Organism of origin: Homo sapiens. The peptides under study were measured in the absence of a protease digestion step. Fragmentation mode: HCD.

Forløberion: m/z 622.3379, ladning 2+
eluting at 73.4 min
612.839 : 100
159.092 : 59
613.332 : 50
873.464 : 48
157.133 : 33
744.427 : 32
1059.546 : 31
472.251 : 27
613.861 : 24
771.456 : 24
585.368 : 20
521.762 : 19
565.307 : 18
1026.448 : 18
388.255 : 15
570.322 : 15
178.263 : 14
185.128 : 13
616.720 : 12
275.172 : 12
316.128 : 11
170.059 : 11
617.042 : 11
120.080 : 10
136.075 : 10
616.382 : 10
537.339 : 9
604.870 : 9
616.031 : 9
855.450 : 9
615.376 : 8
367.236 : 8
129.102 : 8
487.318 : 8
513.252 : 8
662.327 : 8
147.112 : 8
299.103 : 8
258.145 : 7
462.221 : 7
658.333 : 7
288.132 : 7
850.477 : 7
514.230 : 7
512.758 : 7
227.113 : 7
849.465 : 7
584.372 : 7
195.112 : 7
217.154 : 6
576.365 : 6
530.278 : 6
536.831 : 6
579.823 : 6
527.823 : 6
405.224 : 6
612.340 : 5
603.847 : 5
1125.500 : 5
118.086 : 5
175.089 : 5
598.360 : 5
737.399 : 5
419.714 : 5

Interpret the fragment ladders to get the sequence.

Precursor m/z 622.3379, charge 2+, neutral mass 1242.661 Da.

Reading from the C-terminal end, the y series starts at water plus a proton (19.018):
y1 147.112: +128.094 = K
y2 275.172: +128.060 = Q
y3 388.255: +113.083 = L/I
y4 487.318: +99.063 = V
y5 615.376: +128.058 = Q
y6 744.427: +129.051 = E
y7 873.464: +129.037 = E
y8 1059.546: +186.082 = W
Beyond the last y ion, up to the whole peptide (MH+): 184.12 = a gap that fits A + L/I (order open)

Reading, N- to C-terminus: [gap 184.12]WEEQVLQK (unresolved stretches are given as masses). Mass does not tell L from I, so L stands for either.

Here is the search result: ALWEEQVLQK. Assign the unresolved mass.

184.12: AL, 184.121 by calculation
Peptide mass: 1242.661 Da (calculated).

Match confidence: 99%
Assignments: immonium W (159.092); parent-H2O++ (613.332); y7+ (873.464); a2+ (157.133); y6+ (744.427); y8+ (1059.546); y8-NH3++ (521.762); y3+ (388.255); b2+ (185.128); y2+ (275.172); y7-H2O+ (855.450); y5+ (615.376); y1-H2O+ (129.102); y4+ (487.318); y1+ (147.112); y2-NH3+ (258.145); y8++ (530.278); y5-NH3+ (598.360)